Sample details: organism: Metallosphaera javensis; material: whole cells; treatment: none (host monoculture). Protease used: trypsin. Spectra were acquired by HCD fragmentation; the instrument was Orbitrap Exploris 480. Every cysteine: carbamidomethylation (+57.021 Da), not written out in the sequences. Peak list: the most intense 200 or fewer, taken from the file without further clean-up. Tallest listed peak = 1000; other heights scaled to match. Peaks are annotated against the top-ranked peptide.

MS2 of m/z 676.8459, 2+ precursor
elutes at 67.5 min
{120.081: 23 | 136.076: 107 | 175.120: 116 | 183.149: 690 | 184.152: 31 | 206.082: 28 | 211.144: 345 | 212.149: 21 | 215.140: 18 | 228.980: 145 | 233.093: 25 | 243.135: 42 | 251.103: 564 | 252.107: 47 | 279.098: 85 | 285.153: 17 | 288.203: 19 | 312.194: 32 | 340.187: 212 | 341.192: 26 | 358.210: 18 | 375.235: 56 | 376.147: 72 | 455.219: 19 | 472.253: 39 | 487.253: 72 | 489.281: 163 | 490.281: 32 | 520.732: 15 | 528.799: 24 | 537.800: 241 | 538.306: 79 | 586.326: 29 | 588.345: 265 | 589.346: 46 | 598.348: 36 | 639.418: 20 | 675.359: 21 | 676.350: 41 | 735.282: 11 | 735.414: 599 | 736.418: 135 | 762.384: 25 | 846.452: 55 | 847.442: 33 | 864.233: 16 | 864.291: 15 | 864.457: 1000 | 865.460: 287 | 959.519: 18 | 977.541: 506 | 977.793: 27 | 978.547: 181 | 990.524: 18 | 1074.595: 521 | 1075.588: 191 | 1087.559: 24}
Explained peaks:
| m/z | ion |
|---|---|
| 175.120 | y(1) |
| 288.203 | y(2) |
| 375.235 | y(3) |
| 489.281 | y(4) |
| 588.345 | y(5) |
| 735.414 | y(6) |
| 864.457 | y(7) |
| 977.541 | y(8) |
| 1074.595 | y(9) |
| 537.800 | y(9)++ |
| 279.098 | b(2) |
| 376.147 | b(3) |
| 358.210 | y(3)-NH3 |
| 472.253 | y(4)-NH3 |
| 846.452 | y(7)-H2O |
| 528.799 | y(9)-H2O++ |
| 251.103 | a(2) |
| 183.149 | internal PL-CO |
| 211.144 | internal PL |
| 215.140 | internal LE-CO |
| 243.135 | internal LE |
| 340.187 | internal PLE |
| 487.253 | internal PLEF |
| 586.326 | internal PLEFV |
| 120.081 | immonium F |
| 136.076 | immonium Y |
| 184.152 | internal PL-CO 13C |
| 212.149 | internal PL 13C |
| 252.107 | a(2) 13C |
| 341.192 | internal PLE 13C |
| 490.281 | y(4) 13C |
| 538.306 | y(9)++ 13C |
| 589.346 | y(5) 13C |
| 736.418 | y(6) 13C |
| 865.460 | y(7) 13C |
| 978.547 | y(8) 13C |
Peptide candidates:
#1 DYPLEFVNSIR [99%]
Mods: none | Calculated mass: 1351.6772 Da | Precursor error: +0.0 ppm | Explained intensity: 90% | Backbone bonds with an ion: 9 of 10 | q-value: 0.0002 | Precursor neutral mass: 1351.677 Da